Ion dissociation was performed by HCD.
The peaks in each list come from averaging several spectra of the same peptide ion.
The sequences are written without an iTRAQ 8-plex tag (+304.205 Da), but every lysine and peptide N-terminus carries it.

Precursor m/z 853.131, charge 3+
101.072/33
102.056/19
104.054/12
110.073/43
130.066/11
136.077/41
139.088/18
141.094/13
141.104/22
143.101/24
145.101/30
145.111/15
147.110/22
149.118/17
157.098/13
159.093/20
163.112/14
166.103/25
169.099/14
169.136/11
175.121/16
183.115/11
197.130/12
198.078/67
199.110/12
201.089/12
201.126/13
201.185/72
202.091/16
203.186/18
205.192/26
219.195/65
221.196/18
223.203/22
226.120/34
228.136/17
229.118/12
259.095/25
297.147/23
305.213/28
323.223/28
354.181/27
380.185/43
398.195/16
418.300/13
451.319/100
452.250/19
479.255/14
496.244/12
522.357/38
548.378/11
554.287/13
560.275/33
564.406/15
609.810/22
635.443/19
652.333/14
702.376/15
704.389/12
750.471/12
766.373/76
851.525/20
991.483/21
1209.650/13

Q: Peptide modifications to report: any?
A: Yes, record oxidation on M1.

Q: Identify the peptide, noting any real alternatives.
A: M(ox)AENPQQVLDFLTDLAK [very high, 99%]

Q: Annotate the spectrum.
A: 451.319 -> y1; 522.357 -> y2; 635.443 -> y3; 750.471 -> y4; 851.525 -> y5; 452.250 -> b1; 652.333 -> b3; 766.373 -> b4; 991.483 -> b6; 702.376 -> b4-CH4SO; 354.181 -> int(PQQ); 101.072 -> Q immonium; 102.056 -> E immonium; 104.054 -> M immonium; 305.213 -> tag ion

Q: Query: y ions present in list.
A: y1, y2, y3, y4 and y5.